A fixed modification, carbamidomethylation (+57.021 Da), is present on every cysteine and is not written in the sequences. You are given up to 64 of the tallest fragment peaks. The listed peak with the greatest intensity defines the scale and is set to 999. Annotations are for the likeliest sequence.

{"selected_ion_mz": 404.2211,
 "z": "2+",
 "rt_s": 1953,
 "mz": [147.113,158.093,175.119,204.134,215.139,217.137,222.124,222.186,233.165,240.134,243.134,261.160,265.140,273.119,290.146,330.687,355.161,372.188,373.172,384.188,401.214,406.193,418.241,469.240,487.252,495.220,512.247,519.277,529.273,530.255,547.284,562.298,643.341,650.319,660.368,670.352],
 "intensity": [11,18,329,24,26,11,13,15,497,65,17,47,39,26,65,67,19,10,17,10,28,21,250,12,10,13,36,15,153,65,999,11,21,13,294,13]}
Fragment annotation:
- 147.113: y1 +K
- 547.284: y5
- 660.368: y6 +L
- 330.687: y6(2+)
- 261.160: b2 +FL
- 401.214: y4-H2O
- 529.273: y5-H2O
- 530.255: y5-NH3
- 265.140: y5-H2O(2+)
- 643.341: y6-NH3
- 372.188: b3-NH3
- 233.165: a2
- 273.119: internal NAS
Peptide call: FLQNASK
Confidence in the match: low, 60%
Measured neutral mass: 806.428 Da

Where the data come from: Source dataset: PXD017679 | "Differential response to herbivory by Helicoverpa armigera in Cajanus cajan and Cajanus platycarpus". Biological source: Cajanus cajan. Leaf proteomes of pod borer susceptible Cajanus cajan and resistant wild relative Cajanus platycarpus are compared after Helicoverpa armigera herbivory. The design likely includes control and herbivore-fed leaves at time points such as 96 h. Conditions of this sample: material: leaf. The proteins had been digested by trypsin. The data come from Q Exactive HF.